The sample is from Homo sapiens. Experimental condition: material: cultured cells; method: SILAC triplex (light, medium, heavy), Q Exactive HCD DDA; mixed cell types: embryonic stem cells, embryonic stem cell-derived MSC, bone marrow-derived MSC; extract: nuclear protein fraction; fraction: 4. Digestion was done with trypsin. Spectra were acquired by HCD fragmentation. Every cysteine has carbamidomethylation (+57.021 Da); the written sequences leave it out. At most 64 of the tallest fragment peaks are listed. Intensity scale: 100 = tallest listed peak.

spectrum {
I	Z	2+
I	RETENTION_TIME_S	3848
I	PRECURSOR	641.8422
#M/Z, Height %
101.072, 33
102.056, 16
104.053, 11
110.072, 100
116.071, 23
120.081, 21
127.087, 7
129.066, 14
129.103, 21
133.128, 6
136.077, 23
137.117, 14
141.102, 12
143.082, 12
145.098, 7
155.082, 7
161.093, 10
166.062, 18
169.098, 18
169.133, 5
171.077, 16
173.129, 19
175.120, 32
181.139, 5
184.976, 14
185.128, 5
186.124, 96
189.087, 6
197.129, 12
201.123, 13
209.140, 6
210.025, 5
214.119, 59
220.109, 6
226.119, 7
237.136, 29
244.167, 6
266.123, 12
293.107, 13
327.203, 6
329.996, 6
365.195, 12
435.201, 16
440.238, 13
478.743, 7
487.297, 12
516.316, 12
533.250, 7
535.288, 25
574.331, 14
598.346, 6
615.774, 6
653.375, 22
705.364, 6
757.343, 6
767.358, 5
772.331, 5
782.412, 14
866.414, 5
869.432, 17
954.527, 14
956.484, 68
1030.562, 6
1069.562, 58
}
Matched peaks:
Imm-E 102.056
Imm-H 110.072
internal IS-CO 173.129
y(1) 175.120
a(2) 186.124
internal IS 201.123
b(2) 214.119
b(3) 327.203
y(8)++ 478.743
y(4) 516.316
y(9)++ 535.288
y(5) 653.375
b(7) 767.358
y(6) 782.412
y(8) 956.484
y(9) 1069.562
Leading candidate: NVISSEHIVER
Confidence in the match: 99%
Modified residues: none
Elemental formula: C54H91N17O19
Explained intensity: 50%
Species: Homo sapiens
Stretches of unproven order: N1-V2, I8-E10